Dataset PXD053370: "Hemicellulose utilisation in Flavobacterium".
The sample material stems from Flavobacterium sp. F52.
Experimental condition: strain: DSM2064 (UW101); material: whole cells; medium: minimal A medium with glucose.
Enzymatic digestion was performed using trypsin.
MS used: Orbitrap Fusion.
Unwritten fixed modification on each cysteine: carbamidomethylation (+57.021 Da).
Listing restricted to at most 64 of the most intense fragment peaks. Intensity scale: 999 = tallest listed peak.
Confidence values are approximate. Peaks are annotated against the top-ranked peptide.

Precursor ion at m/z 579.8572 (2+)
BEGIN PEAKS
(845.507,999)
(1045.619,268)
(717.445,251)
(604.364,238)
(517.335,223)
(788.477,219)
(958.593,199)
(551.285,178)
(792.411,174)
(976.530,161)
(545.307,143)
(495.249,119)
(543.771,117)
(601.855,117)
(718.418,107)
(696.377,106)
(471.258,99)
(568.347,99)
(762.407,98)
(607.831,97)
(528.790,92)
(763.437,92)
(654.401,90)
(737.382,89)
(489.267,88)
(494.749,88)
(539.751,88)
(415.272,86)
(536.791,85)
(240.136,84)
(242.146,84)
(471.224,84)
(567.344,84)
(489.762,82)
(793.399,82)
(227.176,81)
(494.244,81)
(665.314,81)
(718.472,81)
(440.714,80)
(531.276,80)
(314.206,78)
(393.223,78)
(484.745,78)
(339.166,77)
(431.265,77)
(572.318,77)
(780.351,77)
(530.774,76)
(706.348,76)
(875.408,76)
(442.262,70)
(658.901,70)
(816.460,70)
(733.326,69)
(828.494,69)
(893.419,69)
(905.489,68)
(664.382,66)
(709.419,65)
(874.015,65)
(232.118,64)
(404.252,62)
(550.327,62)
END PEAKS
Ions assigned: {"internal-IGA": 242.146, "b3": 314.206, "y4": 404.252, "b5": 442.262, "y5": 517.335, "y6": 604.364, "y7": 717.445, "y8": 788.477, "y9-NH3": 828.494, "y9": 845.507, "y10": 958.593, "y11": 1045.619}
Ranked matches:
  ISIGALSLGISK, almost certain, 99%
Modifications: none; Chemical formula: C52H95N13O16; Monoisotopic mass: 1157.7020 Da; Explained intensity: 37%; Bonds covered: 8 of 11; Precursor neutral mass: 1157.700 Da; Stretches of unproven order: G9-K12